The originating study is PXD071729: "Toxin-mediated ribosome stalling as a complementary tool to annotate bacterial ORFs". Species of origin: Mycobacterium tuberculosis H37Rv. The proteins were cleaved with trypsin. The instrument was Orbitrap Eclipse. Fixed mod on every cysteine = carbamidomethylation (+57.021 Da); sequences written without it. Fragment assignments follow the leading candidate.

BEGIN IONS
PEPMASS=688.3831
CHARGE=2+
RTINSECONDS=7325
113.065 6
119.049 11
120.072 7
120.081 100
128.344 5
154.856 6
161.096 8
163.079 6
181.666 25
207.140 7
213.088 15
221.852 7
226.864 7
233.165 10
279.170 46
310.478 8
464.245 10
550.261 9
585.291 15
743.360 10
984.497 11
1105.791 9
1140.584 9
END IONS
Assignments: [(279.17, "y2"), (585.29, "b6"), (743.36, "b8"), (984.50, "b11"), (120.08, "imm. F")]
Candidate: SALQNAASIAGLFL
Probability correct: 0.85
Competing matches: anything else [0.15]
Mods: none | Chemical formula: C62H102N16O19 | Intensity explained: 52% | Backbone bonds with an ion: 4 of 13 | From protein: Chaperonin GroEL 2 (groEL2, P9WPE7) | Taxon: Mycobacterium tuberculosis | Termini: one end was not made by the enzyme